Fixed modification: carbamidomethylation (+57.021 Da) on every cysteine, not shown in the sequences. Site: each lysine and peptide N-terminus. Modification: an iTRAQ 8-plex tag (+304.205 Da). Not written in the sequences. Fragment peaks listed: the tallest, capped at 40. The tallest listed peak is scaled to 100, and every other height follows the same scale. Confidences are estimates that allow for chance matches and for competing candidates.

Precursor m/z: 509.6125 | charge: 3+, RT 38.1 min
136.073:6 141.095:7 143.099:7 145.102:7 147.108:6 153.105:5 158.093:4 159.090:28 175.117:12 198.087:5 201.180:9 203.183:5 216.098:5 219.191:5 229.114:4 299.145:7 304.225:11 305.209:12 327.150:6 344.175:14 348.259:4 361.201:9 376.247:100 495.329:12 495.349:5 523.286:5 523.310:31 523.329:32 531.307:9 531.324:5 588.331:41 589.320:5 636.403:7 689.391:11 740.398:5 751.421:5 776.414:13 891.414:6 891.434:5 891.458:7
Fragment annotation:
175.117  y1 +R
361.201  y2 +W
531.307  y4 +GL
588.331  y5 +G
776.414  y7 +ST
891.434  y8 +D
376.247  b1 +A
523.310  b2 +F
636.403  b3 +L
751.421  b4 +D
158.093  y1-NH3
344.175  y2-NH3
348.259  a1
495.329  a2
198.087  int TGG-H2O
216.098  int TGG
159.090  imm(W)
Match: AFLDSTGGLWR, 0.99
Modified residues: only the fixed ones | Error: -2.6 ppm | Matched intensity: 63% | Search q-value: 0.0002

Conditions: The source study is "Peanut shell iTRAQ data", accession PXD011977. The analysed material came from Arachis hypogaea. Conditions of this sample: run type: fraction series; material: shell; extract: high-pH reversed-phase peptide fraction; itraq channels: mixed treatment conditions. The sample was digested using trypsin. The measurements were made on TripleTOF 5600.